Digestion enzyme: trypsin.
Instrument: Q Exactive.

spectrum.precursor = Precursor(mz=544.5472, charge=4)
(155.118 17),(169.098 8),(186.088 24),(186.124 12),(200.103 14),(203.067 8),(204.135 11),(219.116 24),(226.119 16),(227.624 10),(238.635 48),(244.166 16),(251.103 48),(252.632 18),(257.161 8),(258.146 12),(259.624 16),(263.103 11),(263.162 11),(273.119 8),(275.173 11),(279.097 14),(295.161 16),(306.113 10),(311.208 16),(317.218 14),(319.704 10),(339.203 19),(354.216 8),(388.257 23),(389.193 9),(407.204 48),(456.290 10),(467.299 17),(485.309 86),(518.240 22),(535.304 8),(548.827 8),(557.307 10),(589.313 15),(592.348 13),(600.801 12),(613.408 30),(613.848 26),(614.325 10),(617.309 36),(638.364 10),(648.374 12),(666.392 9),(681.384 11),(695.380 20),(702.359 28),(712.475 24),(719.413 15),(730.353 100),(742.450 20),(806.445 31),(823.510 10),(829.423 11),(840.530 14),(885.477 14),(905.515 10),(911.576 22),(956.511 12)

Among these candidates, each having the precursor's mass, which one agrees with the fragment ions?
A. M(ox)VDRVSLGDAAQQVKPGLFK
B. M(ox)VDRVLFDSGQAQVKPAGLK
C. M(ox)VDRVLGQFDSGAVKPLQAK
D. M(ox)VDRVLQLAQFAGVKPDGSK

Answer: B
Matched b and y ion counts: 4 for A, 13 for B, 6 for C and 4 for D.

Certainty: 98%
Fragment ions: a2 at 219.116, int. PAG at 226.119, b4 2+ at 259.624, int. SGQ at 273.119, y3 at 317.218, int. PAGL at 339.203, int. KPAG at 354.216, y4 at 388.257, y9 2+ at 456.290, y5 at 485.309, b4 at 518.240, y11 2+ at 548.827, a5 at 589.313, y12 2+ at 592.348, y6 at 613.408, b5 at 617.309, b6-CH4SO at 666.392, y7 at 712.475, y8-NH3 at 823.510, y8 at 840.530, y9 at 911.576, y18-NH3 2+ at 956.511